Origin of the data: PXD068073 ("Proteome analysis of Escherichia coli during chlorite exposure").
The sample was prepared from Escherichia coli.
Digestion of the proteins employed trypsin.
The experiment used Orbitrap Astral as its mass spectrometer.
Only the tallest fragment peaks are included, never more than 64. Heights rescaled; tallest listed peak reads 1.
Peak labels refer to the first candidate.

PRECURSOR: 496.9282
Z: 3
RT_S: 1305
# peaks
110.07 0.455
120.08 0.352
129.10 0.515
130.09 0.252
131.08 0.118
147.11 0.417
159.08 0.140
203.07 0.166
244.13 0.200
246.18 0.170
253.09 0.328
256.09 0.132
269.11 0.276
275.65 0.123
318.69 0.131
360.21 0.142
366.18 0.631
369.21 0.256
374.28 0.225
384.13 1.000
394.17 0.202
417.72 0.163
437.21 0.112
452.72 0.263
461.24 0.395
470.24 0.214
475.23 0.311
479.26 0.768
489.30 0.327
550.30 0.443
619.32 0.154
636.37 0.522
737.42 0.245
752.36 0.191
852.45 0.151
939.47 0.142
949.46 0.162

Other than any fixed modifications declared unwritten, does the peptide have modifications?
No, nothing to report.

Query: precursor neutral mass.
Using (m/z − 1.00728) × 3, the mass is 1487.763 Da.

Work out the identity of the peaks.
147.11 y(1) +K, 246.18 y(2) +V, 374.28 y(3) +K, 489.30 y(4) +D, 636.37 y(5) +F, 318.69 y(5)++, 737.42 y(6) +T, 369.21 y(6)++, 852.45 y(7) +D, 939.47 y(8) +S, 470.24 y(8)++, 253.09 b(2) +HD, 366.18 b(3) +I, 479.26 b(4) +I, 550.30 b(5) +A, 275.65 b(5)++, 752.36 b(7) +SD, 129.10 y(1)-H2O, 130.09 y(1)-NH3, 360.21 y(6)-H2O++, 417.72 y(7)-H2O++, 461.24 y(8)-H2O++, 619.32 b(6)-H2O, 131.08 AS-CO internal, 159.08 AS internal, 203.07 SD internal, 244.13 DK internal, 110.07 immonium H, 120.08 immonium F

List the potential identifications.
  HDIIASDTFDKVK - almost certain